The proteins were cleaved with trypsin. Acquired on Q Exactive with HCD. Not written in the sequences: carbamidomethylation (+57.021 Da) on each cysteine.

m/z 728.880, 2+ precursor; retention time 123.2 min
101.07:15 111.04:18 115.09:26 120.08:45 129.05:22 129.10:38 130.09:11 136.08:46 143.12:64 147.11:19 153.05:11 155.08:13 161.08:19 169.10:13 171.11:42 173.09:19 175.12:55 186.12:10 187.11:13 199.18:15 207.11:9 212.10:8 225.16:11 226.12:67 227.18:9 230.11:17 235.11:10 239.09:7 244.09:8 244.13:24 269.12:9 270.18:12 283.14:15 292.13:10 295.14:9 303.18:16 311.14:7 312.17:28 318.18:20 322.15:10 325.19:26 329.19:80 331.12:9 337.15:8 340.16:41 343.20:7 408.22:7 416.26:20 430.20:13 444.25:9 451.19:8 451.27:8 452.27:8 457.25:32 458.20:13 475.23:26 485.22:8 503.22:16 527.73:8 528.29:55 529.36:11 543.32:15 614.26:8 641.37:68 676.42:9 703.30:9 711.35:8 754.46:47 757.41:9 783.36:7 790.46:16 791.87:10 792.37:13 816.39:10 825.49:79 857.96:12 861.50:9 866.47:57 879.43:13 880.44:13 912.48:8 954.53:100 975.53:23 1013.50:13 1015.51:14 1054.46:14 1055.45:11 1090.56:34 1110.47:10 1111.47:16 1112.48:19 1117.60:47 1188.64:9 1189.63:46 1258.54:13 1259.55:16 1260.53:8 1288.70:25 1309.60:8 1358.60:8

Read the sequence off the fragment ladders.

The precursor ion at m/z 728.880 carries charge 2+, so its neutral mass is 1455.745 Da.

y series, read from the C-terminus, beginning at water plus a proton (19.018):
y1 175.12: +156.10 = R
y3 329.19: +154.07 = a mass that would fit G + P
y4 457.25: +128.06 = Q
y5 528.29: +71.04 = A
y6 641.37: +113.08 = L/I
y7 754.46: +113.09 = L/I
y8 825.49: +71.03 = A
y9 954.53: +129.04 = E
y10 1117.60: +163.07 = Y
y11 1188.64: +71.04 = A
Final y -> MH+: 268.11 = a mass that would fit H + M

b series, read from the N-terminus, starting from a proton (1.007):
b? 269.12: +268.11 = a mass that would fit H + M
b? 340.16: +71.04 = A
b? 503.22: +163.06 = Y
b? 703.30: +200.08 = a mass that would fit A + E
b? 816.39: +113.09 = L/I

From these steps alone: {268.11}AYEALLAQ{154.07}R. Any L could be I.

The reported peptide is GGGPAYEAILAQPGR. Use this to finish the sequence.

268.11: GGGP, 268.117 by calculation
154.07: PG, 154.074 by calculation
Total: 1455.747 Da calculated, 1455.745 Da from the precursor.

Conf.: 0.99
Peaks accounted for: 101.07 [Q immonium]; 136.08 [Y immonium]; 175.12 [y(1)]; 212.10 [GGP internal]; 226.12 [GPA internal]; 269.12 [b(4)]; 283.14 [QPG internal]; 312.17 [y(3)-NH3]; 322.15 [b(5)-H2O]; 329.19 [y(3)]; 340.16 [b(5)]; 457.25 [y(4)]; 475.23 [a(6)]; 485.22 [b(6)-H2O]; 503.22 [b(6)]; 528.29 [y(5)]; 614.26 [b(7)-H2O]; 641.37 [y(6)]; 703.30 [b(8)]; 754.46 [y(7)]; 816.39 [b(9)]; 825.49 [y(8)]; 954.53 [y(9)]; 1117.60 [y(10)]; 1188.64 [y(11)]